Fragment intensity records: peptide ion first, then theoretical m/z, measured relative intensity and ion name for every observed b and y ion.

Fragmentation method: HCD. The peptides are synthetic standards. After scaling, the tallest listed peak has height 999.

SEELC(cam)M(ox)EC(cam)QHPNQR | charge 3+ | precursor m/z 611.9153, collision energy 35
175.119 100 y1
217.082 480 b2
257.640 10 y4++
303.178 50 y2
326.170 40 y5++
346.124 210 b3
417.220 60 y3
470.214 70 y7++
514.273 999 y4
534.736 100 y8++
608.253 120 y9++
651.332 250 y5
688.269 190 y10++
744.811 70 y11++
779.391 100 y6
809.332 60 y12++
939.421 120 y7
1068.464 90 y8
1215.499 10 y9

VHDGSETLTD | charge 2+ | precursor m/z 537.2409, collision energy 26
134.045 100 y1
235.092 999 y2
237.135 110 b2
348.177 40 y3
352.162 40 b3
363.656 60 b7++
420.198 70 b8++
470.722 380 b9++
496.215 30 b5
625.258 120 b6
722.320 20 y7
726.305 549 b7
839.389 809 b8
940.437 60 b9

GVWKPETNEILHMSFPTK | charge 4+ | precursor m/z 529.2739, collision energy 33
147.113 141 y1
157.097 293 b2
248.160 54 y2
345.213 369 y3
424.210 87 y7++
480.752 54 y8++
492.282 87 y4
537.294 43 y9++
548.608 119 y14+++
579.314 141 y5
591.306 119 y15+++
601.816 33 y10++
653.333 54 y16+++
658.837 43 y11++
697.367 22 b6
709.361 130 y12++
710.354 228 y6
773.882 65 y13++
798.414 43 b7
822.409 999 y14++
847.413 217 y7
885.438 22 b15++
886.456 22 y15++
960.497 163 y8
1073.581 76 y9
1202.624 22 y10
1316.667 11 y11
1417.714 43 y12

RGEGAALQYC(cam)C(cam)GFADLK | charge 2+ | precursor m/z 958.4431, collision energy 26
147.113 290 y1
260.197 999 y2
343.172 100 b3
375.224 180 y3
446.261 160 y4
471.231 90 b5
542.268 160 b6
553.756 60 b10++
650.351 120 y6
655.352 190 b7
662.282 90 b12++
735.816 100 b13++
771.335 50 b14++
783.411 290 b8
810.381 120 y7
828.848 180 b15++
885.390 60 b16++
946.474 200 b9
1106.505 100 b10
1133.475 100 y9
1266.535 90 b11
1323.557 150 b12
1470.625 70 b13
1541.662 160 b14
1656.689 939 b15
1769.773 90 b16

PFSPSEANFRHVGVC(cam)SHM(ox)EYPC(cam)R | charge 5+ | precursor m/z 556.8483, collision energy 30
175.119 197 y1
245.128 513 b2
332.160 592 b3
424.204 184 b11+++
432.202 999 y3
436.175 53 y6++
504.705 197 y7++
516.245 184 b5
595.266 434 y4
628.236 223 y9++
635.802 355 b11++
645.288 250 b6
650.956 223 y15+++
677.771 145 y10++
688.970 565 y16+++
706.281 618 y11++
712.649 644 y17+++
716.325 79 b7
724.308 539 y5
729.323 66 b19+++
755.663 486 y18+++
755.815 79 y12++
784.674 723 y19+++
817.025 592 y20+++
846.035 66 y21+++
871.344 276 y6

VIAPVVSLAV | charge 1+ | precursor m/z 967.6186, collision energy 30
189.123 120 y2
213.160 260 b2
284.197 450 b3
381.250 589 b4
480.318 999 b5
488.308 110 y5
579.386 599 b6
666.419 749 b7
684.429 839 y7
755.466 200 y8
779.503 240 b8
850.540 120 b9